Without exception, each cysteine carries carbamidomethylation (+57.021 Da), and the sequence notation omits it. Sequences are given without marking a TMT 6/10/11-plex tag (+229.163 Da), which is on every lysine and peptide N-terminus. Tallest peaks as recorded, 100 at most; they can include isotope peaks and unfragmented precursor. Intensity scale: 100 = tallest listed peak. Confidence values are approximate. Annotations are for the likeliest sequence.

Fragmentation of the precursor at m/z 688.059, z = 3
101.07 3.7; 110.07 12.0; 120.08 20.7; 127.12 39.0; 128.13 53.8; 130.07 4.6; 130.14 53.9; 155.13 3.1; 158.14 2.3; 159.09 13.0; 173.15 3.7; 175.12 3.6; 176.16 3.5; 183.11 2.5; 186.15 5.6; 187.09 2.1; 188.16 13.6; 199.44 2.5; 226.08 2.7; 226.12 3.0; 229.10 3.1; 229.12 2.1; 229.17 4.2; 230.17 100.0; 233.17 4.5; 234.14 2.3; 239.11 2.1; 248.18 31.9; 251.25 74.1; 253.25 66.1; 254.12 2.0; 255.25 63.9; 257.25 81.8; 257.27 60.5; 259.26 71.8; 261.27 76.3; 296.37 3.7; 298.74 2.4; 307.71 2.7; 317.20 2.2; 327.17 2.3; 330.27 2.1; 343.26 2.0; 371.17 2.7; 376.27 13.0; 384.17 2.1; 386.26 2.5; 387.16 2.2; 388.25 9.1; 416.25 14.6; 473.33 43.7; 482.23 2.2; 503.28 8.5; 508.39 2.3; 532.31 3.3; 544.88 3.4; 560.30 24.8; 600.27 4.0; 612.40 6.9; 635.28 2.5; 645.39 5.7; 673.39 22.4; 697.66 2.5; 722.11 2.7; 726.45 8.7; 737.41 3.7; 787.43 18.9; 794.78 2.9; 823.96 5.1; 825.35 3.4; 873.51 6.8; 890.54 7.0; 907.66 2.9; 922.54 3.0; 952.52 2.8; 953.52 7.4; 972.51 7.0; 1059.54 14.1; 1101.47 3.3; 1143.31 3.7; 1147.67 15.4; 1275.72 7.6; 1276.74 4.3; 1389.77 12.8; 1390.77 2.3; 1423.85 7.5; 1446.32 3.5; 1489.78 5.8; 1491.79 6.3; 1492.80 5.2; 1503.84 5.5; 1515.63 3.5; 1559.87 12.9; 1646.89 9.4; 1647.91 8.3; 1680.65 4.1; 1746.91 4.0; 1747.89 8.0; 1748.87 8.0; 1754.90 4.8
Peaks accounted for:
- intact tag, 230.17
- reporter, 130.14
- reporter, 128.13
- y2+, 473.33
- reporter, 127.12
- b3+, 560.30
- b4+, 673.39
- Imm-F, 120.08
- b5+, 787.43
- y8+, 1147.67
- b1+, 416.25
- b8+, 1059.54
- y1+, 376.27
- Imm-W, 159.09
- y12+, 1559.87
- y10+, 1389.77
- y13+, 1646.89
- a1+, 388.25
- y4-NH3+, 726.45
- b2+, 503.28
- y13+ isotope, 1647.91
- y9+, 1275.72
- y5+, 890.54
- b7+, 972.51
- y3-NH3+, 612.40
- y5-NH3+, 873.51
- a4+, 645.39
- y13++, 823.96
- Imm-Q, 101.07
- a3+, 532.31
- y10+ isotope, 1390.77
- int(NQGS), 387.16
Putative IDs: {"WSGLNQGSLFNRPK": "99%"}
Modifications: only the fixed ones
Formula: C88[13C]8H150N24[15N]2O24
Calculated monoisotopic mass: 2061.1525 Da
Cleavages seen: 11 of 13
From protein: Renin receptor (MGAL_10B083574, A0A8B6E7H1)
Location: 217-230
Taxon: Mytilus galloprovincialis
Order taken from the database: F10-R12

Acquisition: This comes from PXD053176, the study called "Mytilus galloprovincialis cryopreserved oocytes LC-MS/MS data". The sample was sourced from Mytilus galloprovincialis. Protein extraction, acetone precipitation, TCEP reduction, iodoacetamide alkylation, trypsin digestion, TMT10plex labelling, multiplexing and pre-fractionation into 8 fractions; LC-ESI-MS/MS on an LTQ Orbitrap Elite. Conditions of this sample: material: oocytes; multiplexed conditions: seawater control, DMSO 1.5 M, ethylene glycol 1.5 M, each cryoprotectant with flash freezing or monitored slow freezing; fraction: 8. The proteins were cleaved with trypsin. Spectra from LTQ Orbitrap Elite.